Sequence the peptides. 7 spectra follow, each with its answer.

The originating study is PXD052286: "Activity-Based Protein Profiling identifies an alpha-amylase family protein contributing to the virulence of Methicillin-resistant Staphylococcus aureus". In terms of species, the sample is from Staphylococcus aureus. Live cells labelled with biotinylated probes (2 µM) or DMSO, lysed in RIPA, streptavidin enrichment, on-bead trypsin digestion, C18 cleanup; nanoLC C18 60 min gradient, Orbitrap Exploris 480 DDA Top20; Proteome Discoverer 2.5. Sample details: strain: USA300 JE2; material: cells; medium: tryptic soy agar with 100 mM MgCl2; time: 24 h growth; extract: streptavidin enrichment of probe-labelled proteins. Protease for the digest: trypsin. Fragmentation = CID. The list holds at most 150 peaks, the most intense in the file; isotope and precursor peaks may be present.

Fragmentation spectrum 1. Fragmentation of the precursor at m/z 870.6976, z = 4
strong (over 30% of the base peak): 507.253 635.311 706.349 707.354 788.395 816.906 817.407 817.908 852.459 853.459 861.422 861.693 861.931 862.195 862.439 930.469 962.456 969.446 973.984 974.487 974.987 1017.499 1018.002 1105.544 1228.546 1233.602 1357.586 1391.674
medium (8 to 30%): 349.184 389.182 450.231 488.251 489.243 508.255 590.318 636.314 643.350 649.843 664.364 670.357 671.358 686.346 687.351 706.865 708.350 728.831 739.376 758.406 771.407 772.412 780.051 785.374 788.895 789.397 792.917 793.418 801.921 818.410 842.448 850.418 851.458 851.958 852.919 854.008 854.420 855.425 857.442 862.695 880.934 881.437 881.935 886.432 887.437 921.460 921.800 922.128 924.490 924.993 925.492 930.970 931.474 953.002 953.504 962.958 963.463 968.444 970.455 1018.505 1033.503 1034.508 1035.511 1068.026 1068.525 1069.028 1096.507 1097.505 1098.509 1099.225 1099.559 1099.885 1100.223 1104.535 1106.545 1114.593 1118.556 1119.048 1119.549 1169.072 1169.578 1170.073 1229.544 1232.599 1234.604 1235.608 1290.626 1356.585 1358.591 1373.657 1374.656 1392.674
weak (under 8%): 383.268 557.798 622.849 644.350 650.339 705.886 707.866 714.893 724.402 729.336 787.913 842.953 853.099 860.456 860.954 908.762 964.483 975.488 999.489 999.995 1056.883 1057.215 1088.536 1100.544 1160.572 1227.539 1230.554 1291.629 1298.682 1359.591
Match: ALEYLKPGASITTTSSVQGYNPSPILHDYAASK
Reliability: confident, 99%
Theoretical neutral mass: 3478.7620 Da
Mass error: -0.2 ppm
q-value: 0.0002
Observed mass: 3478.761 Da
Fragment matches:
| m/z | ion |
|---|---|
| 557.798 | y10++ |
| 590.318 | b5 |
| 622.849 | b12++ |
| 649.843 | y12++ |
| 650.339 | y12++ isotope |
| 664.364 | b13-H2O++ |
| 706.865 | y13++ |
| 714.893 | b14-H2O++ |
| 739.376 | int. PILHDY |
| 758.406 | b15-H2O++ |
| 788.395 | y14++ |
| 788.895 | y14++ isotope |
| 789.397 | y14++ 2nd isotope |
| 801.921 | b16-H2O++ |
| 816.906 | y15++ |
| 817.407 | y15++ isotope |
| 817.908 | y15++ 2nd isotope |
| 818.410 | y15++ 3rd isotope |
| 851.458 | b17-H2O++ |
| 851.958 | b17-H2O++ isotope |
| 860.456 | b17++ |
| 860.954 | b17++ isotope |
| 880.934 | y16++ |
| 881.437 | y16++ isotope |
| 881.935 | y16++ 2nd isotope |
| 921.460 | y27+++ |
| 921.800 | y27+++ isotope |
| 922.128 | y27+++ 2nd isotope |
| 924.490 | b18++ |
| 924.993 | b18++ isotope |
| 925.492 | b18++ 2nd isotope |
| 930.469 | y17++ |
| 930.970 | y17++ isotope |
| 931.474 | y17++ 2nd isotope |
| 953.002 | b19++ |
| 953.504 | b19++ isotope |
| 973.984 | y18++ |
| 974.487 | y18++ isotope |
| 974.987 | y18++ 2nd isotope |
| 975.488 | y18++ 3rd isotope |
| 1017.499 | y19++ |
| 1018.002 | y19++ isotope |
| 1018.505 | y19++ 2nd isotope |
| 1068.026 | y20++ |
| 1068.525 | y20++ isotope |
| 1069.028 | y20++ 2nd isotope |
| 1099.225 | y31+++ |
| 1099.559 | y31+++ isotope |
| 1099.885 | y31+++ 2nd isotope |
| 1100.223 | y31+++ 3rd isotope |
| 1114.593 | y10 |
| 1118.556 | y21++ |
| 1119.048 | y21++ isotope |
| 1119.549 | y21++ 2nd isotope |
| 1169.072 | y22++ |
| 1169.578 | y22++ isotope |
| 1170.073 | y22++ 2nd isotope |
| 1298.682 | y12 |

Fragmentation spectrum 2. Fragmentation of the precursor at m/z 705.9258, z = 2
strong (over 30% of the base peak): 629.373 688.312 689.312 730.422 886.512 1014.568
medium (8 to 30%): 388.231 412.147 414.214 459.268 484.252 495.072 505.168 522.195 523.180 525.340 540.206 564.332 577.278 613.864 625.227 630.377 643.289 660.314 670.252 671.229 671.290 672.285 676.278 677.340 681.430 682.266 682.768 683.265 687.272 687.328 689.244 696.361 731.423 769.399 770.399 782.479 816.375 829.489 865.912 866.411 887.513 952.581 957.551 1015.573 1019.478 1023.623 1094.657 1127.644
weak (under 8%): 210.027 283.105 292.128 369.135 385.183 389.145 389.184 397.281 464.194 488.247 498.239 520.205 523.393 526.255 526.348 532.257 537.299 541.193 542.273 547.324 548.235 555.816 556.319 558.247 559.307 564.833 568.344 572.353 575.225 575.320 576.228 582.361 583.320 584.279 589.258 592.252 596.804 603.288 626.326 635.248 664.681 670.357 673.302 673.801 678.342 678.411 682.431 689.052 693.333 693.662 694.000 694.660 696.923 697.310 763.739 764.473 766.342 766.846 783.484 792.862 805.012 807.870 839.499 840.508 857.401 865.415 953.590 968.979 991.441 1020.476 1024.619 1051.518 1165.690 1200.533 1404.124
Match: IAVIGAGVTGLAAAAR
Reliability: confident, 99%
Theoretical neutral mass: 1409.8354 Da
Mass error: +1.1 ppm
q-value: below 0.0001
Observed mass: 1409.837 Da
Fragment matches:
| m/z | ion |
|---|---|
| 388.231 | y4 |
| 397.281 | b4 |
| 459.268 | y5 |
| 525.340 | b6 |
| 526.348 | b6 isotope |
| 555.816 | y13-NH3++ |
| 556.319 | y13-NH3++ isotope |
| 564.332 | y13++ |
| 564.833 | y13++ isotope |
| 572.353 | y6 |
| 582.361 | b7 |
| 613.864 | y14++ |
| 629.373 | y7 |
| 630.377 | y7 isotope |
| 681.430 | b8 |
| 682.431 | b8 isotope |
| 696.923 | parent-H2O++ |
| 730.422 | y8 |
| 731.423 | y8 isotope |
| 764.473 | b9-H2O |
| 782.479 | b9 |
| 783.484 | b9 isotope |
| 829.489 | y9 |
| 839.499 | b10 |
| 840.508 | b10 isotope |
| 886.512 | y10 |
| 887.513 | y10 isotope |
| 952.581 | b11 |
| 953.590 | b11 isotope |
| 957.551 | y11 |
| 1014.568 | y12 |
| 1015.573 | y12 isotope |
| 1023.623 | b12 |
| 1024.619 | b12 isotope |
| 1094.657 | b13 |
| 1127.644 | y13 |
| 1165.690 | b14 |

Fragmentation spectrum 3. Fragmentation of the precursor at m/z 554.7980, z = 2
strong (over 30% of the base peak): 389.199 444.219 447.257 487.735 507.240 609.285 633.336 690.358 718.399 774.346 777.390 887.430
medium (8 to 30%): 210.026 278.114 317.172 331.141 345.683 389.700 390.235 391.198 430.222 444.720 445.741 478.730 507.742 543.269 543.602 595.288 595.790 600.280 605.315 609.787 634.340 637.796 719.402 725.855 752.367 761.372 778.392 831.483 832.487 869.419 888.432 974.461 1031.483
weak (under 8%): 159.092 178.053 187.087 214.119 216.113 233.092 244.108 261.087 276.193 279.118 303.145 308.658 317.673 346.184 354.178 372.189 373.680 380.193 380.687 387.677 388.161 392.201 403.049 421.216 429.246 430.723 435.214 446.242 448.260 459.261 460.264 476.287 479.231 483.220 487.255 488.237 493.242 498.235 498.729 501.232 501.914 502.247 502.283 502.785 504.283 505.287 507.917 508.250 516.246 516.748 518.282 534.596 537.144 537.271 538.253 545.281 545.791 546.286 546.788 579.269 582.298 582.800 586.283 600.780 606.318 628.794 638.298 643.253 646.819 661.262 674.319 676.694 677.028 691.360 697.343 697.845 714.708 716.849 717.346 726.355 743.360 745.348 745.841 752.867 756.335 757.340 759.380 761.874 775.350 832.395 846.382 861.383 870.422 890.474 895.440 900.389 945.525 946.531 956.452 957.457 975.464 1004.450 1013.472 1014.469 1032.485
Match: YNIISEIEK
Reliability: fairly confident, 90%
Theoretical neutral mass: 1107.5812 Da
Mass error: +0.2 ppm
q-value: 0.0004
Observed mass: 1107.581 Da
Fragment matches:
| m/z | ion |
|---|---|
| 261.087 | b2-NH3 |
| 278.114 | b2 |
| 279.118 | b2 isotope |
| 391.198 | b3 |
| 392.201 | b3 isotope |
| 476.287 | a4 |
| 487.255 | b4-NH3 |
| 504.283 | b4 |
| 505.287 | b4 isotope |
| 518.282 | y4 |
| 545.791 | parent-H2O++ |
| 546.286 | parent-NH3++ |
| 546.788 | parent-NH3++ isotope |
| 605.315 | y5 |
| 606.318 | y5 isotope |
| 718.399 | y6 |
| 719.402 | y6 isotope |
| 831.483 | y7 |
| 832.487 | y7 isotope |
| 945.525 | y8 |
| 946.531 | y8 isotope |

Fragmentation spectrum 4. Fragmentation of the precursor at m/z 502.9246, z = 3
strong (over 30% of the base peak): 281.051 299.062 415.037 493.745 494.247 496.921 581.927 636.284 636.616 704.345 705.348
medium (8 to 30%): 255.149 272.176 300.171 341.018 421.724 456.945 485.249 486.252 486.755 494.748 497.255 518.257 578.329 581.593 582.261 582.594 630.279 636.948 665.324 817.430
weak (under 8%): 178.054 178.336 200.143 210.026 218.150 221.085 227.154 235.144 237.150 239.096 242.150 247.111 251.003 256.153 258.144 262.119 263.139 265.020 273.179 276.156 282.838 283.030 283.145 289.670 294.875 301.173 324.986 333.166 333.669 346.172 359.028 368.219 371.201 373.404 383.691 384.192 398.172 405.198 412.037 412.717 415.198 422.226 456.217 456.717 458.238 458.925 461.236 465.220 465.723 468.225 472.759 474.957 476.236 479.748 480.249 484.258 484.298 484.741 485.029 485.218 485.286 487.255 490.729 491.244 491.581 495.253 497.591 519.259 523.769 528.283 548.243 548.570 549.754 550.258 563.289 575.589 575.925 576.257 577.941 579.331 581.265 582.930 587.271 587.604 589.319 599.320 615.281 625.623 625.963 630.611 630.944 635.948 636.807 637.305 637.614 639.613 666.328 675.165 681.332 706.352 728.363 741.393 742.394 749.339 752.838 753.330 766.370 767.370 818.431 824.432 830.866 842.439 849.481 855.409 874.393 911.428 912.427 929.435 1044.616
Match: HIDVLYTFGNEAK
Reliability: confident, 99%
Theoretical neutral mass: 1505.7514 Da
Mass error: +0.3 ppm
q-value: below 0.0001
Observed mass: 1505.752 Da
Fragment matches:
| m/z | ion |
|---|---|
| 218.150 | y2 |
| 289.670 | b5++ |
| 333.166 | y6++ |
| 333.669 | y6++ isotope |
| 371.201 | b6++ |
| 383.691 | y7++ |
| 384.192 | y7++ isotope |
| 412.717 | b7-H2O++ |
| 421.724 | b7++ |
| 422.226 | b7++ isotope |
| 456.217 | y8-H2O++ |
| 456.717 | y8-H2O++ isotope |
| 461.236 | y4 |
| 465.220 | y8++ |
| 465.723 | y8++ isotope |
| 486.252 | b8-H2O++ |
| 486.755 | b8-H2O++ isotope |
| 487.255 | b8-H2O++ 2nd isotope |
| 496.921 | parent-H2O+++ |
| 497.255 | parent-H2O+++ isotope |
| 497.591 | parent-H2O+++ 2nd isotope |
| 518.257 | y5 |
| 519.259 | y5 isotope |
| 523.769 | b9++ |
| 578.329 | b5 |
| 579.331 | b5 isotope |
| 665.324 | y6 |
| 666.328 | y6 isotope |
| 741.393 | b6 |
| 742.394 | b6 isotope |
| 749.339 | y7-NH3 |
| 766.370 | y7 |
| 767.370 | y7 isotope |
| 824.432 | b7-H2O |
| 842.439 | b7 |
| 911.428 | y8-H2O |
| 912.427 | y8-H2O isotope |
| 929.435 | y8 |

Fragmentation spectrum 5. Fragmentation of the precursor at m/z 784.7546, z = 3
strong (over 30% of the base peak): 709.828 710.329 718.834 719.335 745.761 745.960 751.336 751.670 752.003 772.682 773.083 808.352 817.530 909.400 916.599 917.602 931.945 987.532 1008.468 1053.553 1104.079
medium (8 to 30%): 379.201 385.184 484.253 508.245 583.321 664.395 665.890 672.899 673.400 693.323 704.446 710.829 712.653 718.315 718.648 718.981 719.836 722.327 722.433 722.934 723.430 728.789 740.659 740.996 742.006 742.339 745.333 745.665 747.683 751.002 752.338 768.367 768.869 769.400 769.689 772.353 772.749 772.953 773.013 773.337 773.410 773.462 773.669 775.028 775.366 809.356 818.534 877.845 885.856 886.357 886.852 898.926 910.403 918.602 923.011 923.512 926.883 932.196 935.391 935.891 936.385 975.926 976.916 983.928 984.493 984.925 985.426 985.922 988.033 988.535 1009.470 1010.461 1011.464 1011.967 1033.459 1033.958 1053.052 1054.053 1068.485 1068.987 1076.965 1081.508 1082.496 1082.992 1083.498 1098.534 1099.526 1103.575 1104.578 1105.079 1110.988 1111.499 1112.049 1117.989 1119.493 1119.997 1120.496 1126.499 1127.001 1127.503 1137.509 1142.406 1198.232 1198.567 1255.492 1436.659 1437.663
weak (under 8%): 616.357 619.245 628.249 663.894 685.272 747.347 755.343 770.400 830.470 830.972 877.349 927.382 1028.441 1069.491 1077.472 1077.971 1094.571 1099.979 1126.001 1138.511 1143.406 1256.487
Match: VIHLIGAIVPTTEVTDNAEMTK
Reliability: confident, 99%
Theoretical neutral mass: 2351.2406 Da
Mass error: +0.6 ppm
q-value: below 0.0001
Observed mass: 2351.242 Da
Fragment matches:
| m/z | ion |
|---|---|
| 379.201 | y3 |
| 508.245 | y4 |
| 663.894 | b13-H2O++ |
| 664.395 | b13-H2O++ isotope |
| 672.899 | b13++ |
| 673.400 | b13++ isotope |
| 693.323 | y6 |
| 704.446 | b7 |
| 709.828 | y13-H2O++ |
| 710.329 | y13-H2O++ isotope |
| 710.829 | y13-H2O++ 2nd isotope |
| 718.834 | y13++ |
| 719.335 | y13++ isotope |
| 719.836 | y13++ 2nd isotope |
| 722.433 | b14++ |
| 722.934 | b14++ isotope |
| 723.430 | b14++ 2nd isotope |
| 768.367 | y14++ |
| 768.869 | y14++ isotope |
| 772.953 | b15++ |
| 808.352 | y7 |
| 809.356 | y7 isotope |
| 817.530 | b8 |
| 818.534 | b8 isotope |
| 830.470 | b16++ |
| 830.972 | b16++ isotope |
| 909.400 | y8 |
| 910.403 | y8 isotope |
| 916.599 | b9 |
| 917.602 | b9 isotope |
| 918.602 | b9 2nd isotope |
| 923.011 | b18++ |
| 923.512 | b18++ isotope |
| 987.532 | b19++ |
| 988.033 | b19++ isotope |
| 988.535 | b19++ 2nd isotope |
| 1008.468 | y9 |
| 1009.470 | y9 isotope |
| 1053.052 | b20++ |
| 1053.553 | b20++ isotope |
| 1054.053 | b20++ 2nd isotope |
| 1094.571 | b21-H2O++ |
| 1103.575 | b21++ |
| 1104.079 | b21++ isotope |
| 1104.578 | b21++ 2nd isotope |
| 1105.079 | b21++ 3rd isotope |
| 1119.493 | y10-H2O |
| 1120.496 | y10-H2O isotope |
| 1137.509 | y10 |
| 1138.511 | y10 isotope |
| 1436.659 | y13 |
| 1437.663 | y13 isotope |

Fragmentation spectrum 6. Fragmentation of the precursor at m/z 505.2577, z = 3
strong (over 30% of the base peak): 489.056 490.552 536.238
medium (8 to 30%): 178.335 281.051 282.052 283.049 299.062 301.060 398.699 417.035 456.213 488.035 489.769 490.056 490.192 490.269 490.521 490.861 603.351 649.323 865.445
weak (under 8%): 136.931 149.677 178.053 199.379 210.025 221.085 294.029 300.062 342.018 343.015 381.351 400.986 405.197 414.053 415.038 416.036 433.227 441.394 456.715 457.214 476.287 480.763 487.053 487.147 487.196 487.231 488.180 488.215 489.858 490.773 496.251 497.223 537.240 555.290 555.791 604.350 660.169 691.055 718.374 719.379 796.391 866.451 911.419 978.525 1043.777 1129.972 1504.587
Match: VALYGVDFLMEEK
Reliability: fairly confident, 90%
Theoretical neutral mass: 1512.7534 Da
Mass error: -1.4 ppm
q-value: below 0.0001
Observed mass: 1512.751 Da
Fragment matches:
| m/z | ion |
|---|---|
| 398.699 | y6++ |
| 405.197 | y3 |
| 456.213 | y7++ |
| 456.715 | y7++ isotope |
| 457.214 | y7++ 2nd isotope |
| 536.238 | y4 |
| 537.240 | y4 isotope |
| 603.351 | b6 |
| 604.350 | b6 isotope |
| 649.323 | y5 |
| 718.374 | b7 |
| 719.379 | b7 isotope |
| 796.391 | y6 |
| 865.445 | b8 |
| 866.451 | b8 isotope |
| 911.419 | y7 |
| 978.525 | b9 |

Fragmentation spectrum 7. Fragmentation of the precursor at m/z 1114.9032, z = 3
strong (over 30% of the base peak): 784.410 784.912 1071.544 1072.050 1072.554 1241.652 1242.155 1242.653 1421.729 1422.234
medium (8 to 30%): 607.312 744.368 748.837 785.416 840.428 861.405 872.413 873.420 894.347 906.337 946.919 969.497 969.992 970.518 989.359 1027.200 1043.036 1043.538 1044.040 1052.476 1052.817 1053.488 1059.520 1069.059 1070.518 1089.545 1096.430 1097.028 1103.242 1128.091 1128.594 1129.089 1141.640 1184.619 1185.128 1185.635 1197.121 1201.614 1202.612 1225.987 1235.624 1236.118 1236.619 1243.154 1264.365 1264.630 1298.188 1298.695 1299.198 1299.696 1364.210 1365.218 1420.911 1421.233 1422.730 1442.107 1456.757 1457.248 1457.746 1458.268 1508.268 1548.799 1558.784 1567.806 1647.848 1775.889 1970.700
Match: IDTTADMLNLLGFELQPTNDGLIIHPSEFK
Reliability: fairly confident, 90%
Theoretical neutral mass: 3341.6853 Da
Mass error: +0.7 ppm
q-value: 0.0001
Observed mass: 3341.688 Da
Fragment matches:
| m/z | ion |
|---|---|
| 607.312 | y5 |
| 744.368 | y6 |
| 784.410 | y14++ |
| 784.912 | y14++ isotope |
| 785.416 | y14++ 2nd isotope |
| 840.428 | y7-NH3 |
| 861.405 | b8 |
| 969.497 | y17++ |
| 969.992 | y17++ isotope |
| 970.518 | y8 |
| 1043.036 | y18++ |
| 1043.538 | y18++ isotope |
| 1044.040 | y18++ 2nd isotope |
| 1070.518 | b10-H2O |
| 1071.544 | y19++ |
| 1072.050 | y19++ isotope |
| 1072.554 | y19++ 2nd isotope |
| 1128.091 | y20++ |
| 1128.594 | y20++ isotope |
| 1129.089 | y20++ 2nd isotope |
| 1184.619 | y21++ |
| 1185.128 | y21++ isotope |
| 1185.635 | y21++ 2nd isotope |
| 1201.614 | b11 |
| 1202.612 | b11 isotope |
| 1241.652 | y22++ |
| 1242.155 | y22++ isotope |
| 1242.653 | y22++ 2nd isotope |
| 1243.154 | y22++ 3rd isotope |
| 1298.188 | y23++ |
| 1298.695 | y23++ isotope |
| 1299.198 | y23++ 2nd isotope |
| 1299.696 | y23++ 3rd isotope |
| 1456.757 | y26++ |
| 1457.248 | y26++ isotope |
| 1457.746 | y26++ 2nd isotope |
| 1548.799 | y28-H2O++ |
| 1567.806 | y14 |
| 1647.848 | b15 |
| 1775.889 | b16 |